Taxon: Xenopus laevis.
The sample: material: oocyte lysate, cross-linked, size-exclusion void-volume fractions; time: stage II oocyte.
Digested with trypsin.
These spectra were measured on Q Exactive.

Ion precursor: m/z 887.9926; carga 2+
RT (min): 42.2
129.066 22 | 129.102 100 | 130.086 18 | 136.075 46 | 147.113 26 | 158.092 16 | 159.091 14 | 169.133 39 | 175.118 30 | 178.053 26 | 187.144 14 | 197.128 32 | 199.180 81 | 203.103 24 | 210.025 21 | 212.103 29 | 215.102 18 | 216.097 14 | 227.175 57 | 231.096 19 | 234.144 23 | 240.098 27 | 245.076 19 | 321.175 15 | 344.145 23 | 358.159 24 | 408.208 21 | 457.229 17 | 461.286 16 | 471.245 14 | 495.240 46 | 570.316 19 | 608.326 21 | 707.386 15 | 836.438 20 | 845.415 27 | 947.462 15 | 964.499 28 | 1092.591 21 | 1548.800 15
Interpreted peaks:
* 147.113 = y1 +K
* 234.144 = y2 +S
* 321.175 = y3 +S
* 408.208 = y4 +S
* 495.240 = y5 +S
* 608.326 = y6 +I
* 707.386 = y7 +V
* 836.438 = y8 +E
* 964.499 = y9 +Q
* 1092.591 = y10 +K
* 1548.800 = y14
* 227.175 = b2 +II
* 570.316 = b5 +VDE
* 129.102 = y1-H2O
* 130.086 = y1-NH3
* 947.462 = y9-NH3
* 199.180 = a2
* 215.102 = int(VD)
* 245.076 = int(DE)
* 344.145 = int(VDE)
* 358.159 = int(DEL)
* 457.229 = int(IVDE)
Hits:
1. IIVDELKQEVISSSSK (99%)
Modified residues: none | Elemental formula: C77H135N19O28 | Theoretical neutral mass: 1773.9724 Da | Explained intensity: 60% | Bond coverage: 12 of 15 | Measured neutral mass: 1773.971 Da | Order not shown by the fragments: V3-E5